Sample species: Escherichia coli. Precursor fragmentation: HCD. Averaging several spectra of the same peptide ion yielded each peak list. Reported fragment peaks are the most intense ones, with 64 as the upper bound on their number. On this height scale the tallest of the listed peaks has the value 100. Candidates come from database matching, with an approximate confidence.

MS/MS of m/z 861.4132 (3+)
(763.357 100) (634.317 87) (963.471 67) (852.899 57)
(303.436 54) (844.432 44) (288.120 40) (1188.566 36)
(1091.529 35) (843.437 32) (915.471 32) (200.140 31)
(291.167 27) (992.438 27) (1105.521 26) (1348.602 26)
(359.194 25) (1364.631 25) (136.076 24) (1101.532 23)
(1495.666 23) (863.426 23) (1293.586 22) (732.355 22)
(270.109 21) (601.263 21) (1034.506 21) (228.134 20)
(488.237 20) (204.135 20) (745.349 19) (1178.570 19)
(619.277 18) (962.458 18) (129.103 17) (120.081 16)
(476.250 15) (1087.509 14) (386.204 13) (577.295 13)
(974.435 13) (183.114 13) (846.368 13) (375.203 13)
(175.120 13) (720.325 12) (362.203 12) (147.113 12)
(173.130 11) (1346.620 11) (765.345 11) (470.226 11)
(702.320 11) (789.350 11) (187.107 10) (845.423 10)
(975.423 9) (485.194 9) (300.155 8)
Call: ATDVTMTSGGALIADSGATVEGTNASGK
ID confidence: high
Monoisotopic mass: 2581.2177 Da
Share of listed intensity explained: 57%
Backbone bonds with an ion: 20 of 27
Marked peaks:
* 763.357 = y8
* 634.317 = y7
* 963.471 = y10
* 288.120 = b3
* 1091.529 = y12
* 291.167 = y3
* 992.438 = b11
* 1105.521 = b12
* 1364.631 = y15
* 1293.586 = y14
* 270.109 = b3-H2O
* 601.263 = b6-H2O
* 1034.506 = y11
* 488.237 = b5
* 204.135 = y2
* 745.349 = y8-H2O
* 1178.570 = y13
* 619.277 = b6
* 129.103 = y1-H2O
* 476.250 = y5
* 1087.509 = b12-H2O
* 577.295 = y6
* 974.435 = b11-H2O
* 846.368 = b9-H2O
* 720.325 = b7
* 362.203 = y4
* 147.113 = y1
* 1346.620 = y15-H2O
* 470.226 = b5-H2O
* 702.320 = b7-H2O
* 789.350 = b8-H2O
* 187.107 = y2-NH3
* 975.423 = b11-H2O+i
* 300.155 = int IAD